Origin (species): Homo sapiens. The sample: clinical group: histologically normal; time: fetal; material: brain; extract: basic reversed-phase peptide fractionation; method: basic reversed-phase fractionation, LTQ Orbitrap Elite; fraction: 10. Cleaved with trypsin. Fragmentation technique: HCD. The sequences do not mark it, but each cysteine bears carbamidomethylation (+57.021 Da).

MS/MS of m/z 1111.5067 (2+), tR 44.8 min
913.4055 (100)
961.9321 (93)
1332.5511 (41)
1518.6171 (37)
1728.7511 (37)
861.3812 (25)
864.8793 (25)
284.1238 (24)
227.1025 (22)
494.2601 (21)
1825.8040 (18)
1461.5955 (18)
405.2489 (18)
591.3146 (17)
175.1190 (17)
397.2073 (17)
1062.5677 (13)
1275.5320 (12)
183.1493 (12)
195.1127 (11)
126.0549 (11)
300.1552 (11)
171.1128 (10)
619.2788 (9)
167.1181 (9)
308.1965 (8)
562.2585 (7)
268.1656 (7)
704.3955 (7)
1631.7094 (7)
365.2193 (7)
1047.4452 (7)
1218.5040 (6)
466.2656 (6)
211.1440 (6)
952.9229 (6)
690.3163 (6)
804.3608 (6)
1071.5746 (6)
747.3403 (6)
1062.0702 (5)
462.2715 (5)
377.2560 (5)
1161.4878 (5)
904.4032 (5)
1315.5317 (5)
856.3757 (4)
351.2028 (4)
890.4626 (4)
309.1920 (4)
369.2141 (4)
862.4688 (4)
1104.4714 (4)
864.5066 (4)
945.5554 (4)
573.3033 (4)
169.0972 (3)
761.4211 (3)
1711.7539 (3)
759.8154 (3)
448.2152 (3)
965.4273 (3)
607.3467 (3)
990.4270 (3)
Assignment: LGEPPPLGEGGGGGGEGGGAGGGSGER
Chance of being right: 0.99
PTMs: none
Chemical formula: C89H140N30O37
Calculated monoisotopic mass: 2220.9996 Da
Error: -0.3 ppm
Intensity explained: 91%
From protein: Microtubule cross-linking factor 3 (MTCL3, Q5TF21)
Protein's organism: Homo sapiens
Stretches of unproven order: L1-G2, S24-E26
Assigned peaks: y1 +R at 175.1190, y4 +SGE at 448.2152, y6 +GG at 562.2585, y7 +G at 619.2788, y8 +A at 690.3163, y9 +G at 747.3403, y10 +G at 804.3608, y11 +G at 861.3812, y12 +E at 990.4270, y13 +G at 1047.4452, y14 +G at 1104.4714, y15 +G at 1161.4878, y16 +G at 1218.5040, y17 +G at 1275.5320, y18 +G at 1332.5511, y19 +E at 1461.5955, y20 +G at 1518.6171, y20^2 at 759.8154, y21 +L at 1631.7094, y22 +P at 1728.7511, y22^2 at 864.8793, y23 +P at 1825.8040, y23^2 at 913.4055, y24^2 +P at 961.9321, b2 +LG at 171.1128, b3 +E at 300.1552, b4 +P at 397.2073, b5 +P at 494.2601, b6 +P at 591.3146, b7 +L at 704.3955, b8 +G at 761.4211, b9 +E at 890.4626, y18-NH3 at 1315.5317, y23-H2O^2 at 904.4032, y24-H2O^2 at 952.9229, b6-H2O at 573.3033, a4 at 369.2141, a5 at 466.2656, a9 at 862.4688, int(PP-CO) at 167.1181, int(PL-CO) at 183.1493, int(PP) at 195.1127, int(PL) at 211.1440, int(EP) at 227.1025, int(PLG) at 268.1656, int(GEP) at 284.1238, int(PPL) at 308.1965, int(PPLG) at 365.2193, int(PPPL) at 405.2489, int(PPPLG) at 462.2715